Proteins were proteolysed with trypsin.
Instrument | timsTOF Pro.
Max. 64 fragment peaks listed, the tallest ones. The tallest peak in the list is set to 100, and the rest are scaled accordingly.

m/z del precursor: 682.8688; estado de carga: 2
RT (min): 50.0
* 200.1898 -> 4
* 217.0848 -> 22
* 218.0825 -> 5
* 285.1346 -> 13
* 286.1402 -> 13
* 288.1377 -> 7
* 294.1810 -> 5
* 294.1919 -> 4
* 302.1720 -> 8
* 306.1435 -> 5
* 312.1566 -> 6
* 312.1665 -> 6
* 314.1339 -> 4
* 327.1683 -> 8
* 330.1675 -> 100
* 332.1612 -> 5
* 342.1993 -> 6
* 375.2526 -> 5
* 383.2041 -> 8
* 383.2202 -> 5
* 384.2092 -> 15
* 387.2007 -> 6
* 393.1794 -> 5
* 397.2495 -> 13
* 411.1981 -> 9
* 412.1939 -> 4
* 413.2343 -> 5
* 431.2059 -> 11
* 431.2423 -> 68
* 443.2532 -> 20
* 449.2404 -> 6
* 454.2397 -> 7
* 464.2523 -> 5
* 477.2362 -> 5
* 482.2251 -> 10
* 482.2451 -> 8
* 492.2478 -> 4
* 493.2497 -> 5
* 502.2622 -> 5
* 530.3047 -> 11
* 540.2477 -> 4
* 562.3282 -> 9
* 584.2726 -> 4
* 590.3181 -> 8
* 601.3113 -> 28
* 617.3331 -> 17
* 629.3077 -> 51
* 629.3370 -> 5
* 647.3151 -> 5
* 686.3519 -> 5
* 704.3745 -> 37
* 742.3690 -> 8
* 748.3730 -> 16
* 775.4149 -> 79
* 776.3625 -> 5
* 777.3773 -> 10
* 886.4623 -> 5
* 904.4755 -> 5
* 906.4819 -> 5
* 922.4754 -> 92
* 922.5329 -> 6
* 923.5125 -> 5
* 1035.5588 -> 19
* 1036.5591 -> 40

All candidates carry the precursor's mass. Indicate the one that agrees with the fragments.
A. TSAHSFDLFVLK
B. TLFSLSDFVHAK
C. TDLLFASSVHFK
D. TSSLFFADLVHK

Candidate C, TDLLFASSVHFK.

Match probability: 0.99
Peak labels: 217.0848: b2, 285.1346: int. HF, 294.1810: y2, 302.1720: a3, 306.1435: int. FAS, 312.1566: b3-H2O, 330.1675: b3, 342.1993: int. DLL, 393.1794: int. FASS, 411.1981: int. SSVH, 431.2423: y3, 443.2532: b4, 530.3047: y4, 590.3181: b5, 617.3331: y5, 686.3519: y6-H2O, 704.3745: y6, 748.3730: b7, 775.4149: y7, 904.4755: y8-H2O, 922.4754: y8, 1035.5588: y9